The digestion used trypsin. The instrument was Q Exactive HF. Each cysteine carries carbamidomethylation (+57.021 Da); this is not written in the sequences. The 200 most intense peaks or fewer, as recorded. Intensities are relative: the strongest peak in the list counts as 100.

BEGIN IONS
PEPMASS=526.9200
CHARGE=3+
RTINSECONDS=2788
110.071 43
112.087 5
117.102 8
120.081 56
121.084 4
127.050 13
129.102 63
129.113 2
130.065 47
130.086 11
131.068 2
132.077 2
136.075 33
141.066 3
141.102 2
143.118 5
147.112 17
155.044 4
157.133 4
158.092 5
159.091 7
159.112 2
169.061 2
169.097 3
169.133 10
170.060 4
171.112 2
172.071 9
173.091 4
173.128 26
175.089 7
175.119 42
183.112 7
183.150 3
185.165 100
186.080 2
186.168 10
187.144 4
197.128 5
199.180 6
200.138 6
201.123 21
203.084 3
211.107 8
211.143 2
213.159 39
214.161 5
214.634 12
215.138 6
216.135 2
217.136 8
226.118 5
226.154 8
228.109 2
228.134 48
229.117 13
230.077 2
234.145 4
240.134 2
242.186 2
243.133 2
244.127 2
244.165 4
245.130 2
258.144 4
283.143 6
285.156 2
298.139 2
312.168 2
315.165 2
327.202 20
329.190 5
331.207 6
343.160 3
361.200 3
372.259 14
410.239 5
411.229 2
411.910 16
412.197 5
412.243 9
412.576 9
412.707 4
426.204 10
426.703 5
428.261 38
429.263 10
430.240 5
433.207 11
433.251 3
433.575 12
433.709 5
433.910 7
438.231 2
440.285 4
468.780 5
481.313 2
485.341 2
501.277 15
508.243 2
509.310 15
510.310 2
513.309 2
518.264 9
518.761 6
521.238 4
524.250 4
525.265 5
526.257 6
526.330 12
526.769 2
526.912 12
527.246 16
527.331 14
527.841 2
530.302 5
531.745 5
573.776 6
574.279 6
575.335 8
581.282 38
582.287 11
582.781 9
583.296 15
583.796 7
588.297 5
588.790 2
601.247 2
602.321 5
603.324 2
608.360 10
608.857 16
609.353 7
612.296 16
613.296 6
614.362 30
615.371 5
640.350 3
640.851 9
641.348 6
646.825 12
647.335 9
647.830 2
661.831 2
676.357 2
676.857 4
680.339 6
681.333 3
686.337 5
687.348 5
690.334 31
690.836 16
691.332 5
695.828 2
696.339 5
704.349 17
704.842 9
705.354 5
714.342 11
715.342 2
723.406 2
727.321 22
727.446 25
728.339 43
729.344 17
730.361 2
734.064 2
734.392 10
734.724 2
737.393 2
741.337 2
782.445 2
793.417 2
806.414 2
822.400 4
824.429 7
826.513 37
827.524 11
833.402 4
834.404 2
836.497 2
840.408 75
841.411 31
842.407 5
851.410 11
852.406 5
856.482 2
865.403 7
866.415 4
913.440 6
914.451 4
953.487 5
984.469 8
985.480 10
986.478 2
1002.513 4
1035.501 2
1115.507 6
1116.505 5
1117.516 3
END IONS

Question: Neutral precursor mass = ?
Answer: By the relation M = (m/z − 1.00728) × 3, M is 1577.738 Da.

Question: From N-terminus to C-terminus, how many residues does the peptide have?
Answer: 13 residues.

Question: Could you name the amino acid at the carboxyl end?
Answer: R, arginine.

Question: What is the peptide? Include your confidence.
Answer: GNDKEGLHFGYWR (almost certain)

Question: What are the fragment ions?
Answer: immonium F (120.081), y5+ (728.339), immonium H (110.071), y1+ (175.119), y4+ (581.282), immonium Y (136.075), y5+ M+1 (729.344), y11++ (704.349), y10++ (646.825), b8+ (851.410), y6++ (433.207), b7+ (714.342), y4+ M+1 (582.287), b8++ (426.204), b2+ (172.071), y8++ (518.264), y9++ (582.781), y6+ (865.403), immonium W (159.091), y8++ M+1 (518.761), y9-H2O++ (573.776), y9-H2O++ M+1 (574.279), immonium R-NH3 (112.087), b8++ M+1 (426.703), y6++ M+1 (433.709), y1-NH3+ (158.092), b7-H2O+ (696.339), b2-NH3+ (155.044), y3+ (524.250), immonium F M+1 (121.084), b8-H2O+ (833.402), parent-NH3+++ (521.238), y2+ (361.200), b6+ (601.247), y8+ (1035.501), b8-H2O+ M+1 (834.404), immonium R (129.113), y11-NH3++ (695.828), b7+ M+1 (715.342), internal-KEG (315.165)
Probably co-isolated: VQVIIATPGR, charge 2, m/z 527.32; its peaks: b2+ (228.134), b3+ (327.202), y3+ (329.190), y4+ (430.240), b4+ (440.285), y5+ (501.277), y6+ (614.362), y7+ (727.446), y8+ (826.513)